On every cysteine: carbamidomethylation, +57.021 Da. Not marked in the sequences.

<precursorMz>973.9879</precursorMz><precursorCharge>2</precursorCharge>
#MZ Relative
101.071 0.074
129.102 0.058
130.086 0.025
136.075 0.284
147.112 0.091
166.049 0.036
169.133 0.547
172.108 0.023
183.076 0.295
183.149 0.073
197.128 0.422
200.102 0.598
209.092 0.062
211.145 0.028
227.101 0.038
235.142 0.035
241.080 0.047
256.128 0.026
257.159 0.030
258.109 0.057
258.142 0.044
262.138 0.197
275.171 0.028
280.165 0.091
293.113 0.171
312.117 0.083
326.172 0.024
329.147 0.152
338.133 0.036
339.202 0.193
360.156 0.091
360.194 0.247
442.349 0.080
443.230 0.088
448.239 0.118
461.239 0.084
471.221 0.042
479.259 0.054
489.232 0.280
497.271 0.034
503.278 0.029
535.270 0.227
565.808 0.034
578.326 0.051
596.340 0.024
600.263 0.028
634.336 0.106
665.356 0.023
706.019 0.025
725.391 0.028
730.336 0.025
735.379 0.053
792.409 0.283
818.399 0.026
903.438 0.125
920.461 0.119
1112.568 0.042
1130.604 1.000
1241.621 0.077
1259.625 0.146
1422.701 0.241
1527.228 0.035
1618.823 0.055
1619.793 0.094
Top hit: AQEPVYEPLQGTVSSVDK 99%
Mods: none | Chemical formula: C85H135N21O31 | Monoisotopic mass: 1945.9633 Da | Share of listed intensity explained: 82% | Bond coverage: 13 of 17 | Protein: S-adenosyl-l-methionine hydroxide adenosyltransferase C-terminal domain-containing protein (HMPREF9195_00383, A0AA87TH62) | Location: 31-48 | Order not shown by the fragments: A1-Q2, P4-V5, P8-L9, S15-V16
Assignments: 101.071 is imm. Q, 129.102 is y1-18, 130.086 is y1-17, 136.075 is imm. Y, 147.112 is y1, 169.133 is PV-28 internal, 172.108 is a2, 183.076 is b2-17, 183.149 is PL-28 internal, 197.128 is PV internal, 200.102 is b2, 209.092 is EP-18 internal, 211.145 is PL internal, 227.101 is EP internal, 258.109 is QE internal, 258.142 is GTV internal, 262.138 is y2, 293.113 is YE internal, 312.117 is b3-17, 326.172 is EPV internal, 329.147 is b3, 339.202 is PLQ internal, 448.239 is y4, 489.232 is EPVY internal, 497.271 is PLQGT internal, 535.270 is y5, 565.808 is y11^2+, 596.340 is PLQGTV internal, 634.336 is y6, 735.379 is y7, 792.409 is y8, 903.438 is y9-17, 920.461 is y9, 1130.604 is y11, 1241.621 is y12-18, 1259.625 is y12, 1422.701 is y13, 1618.823 is y15

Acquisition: The sample: material: cell pellet. Digestion of the proteins employed trypsin. The instrument in this experiment was Q Exactive.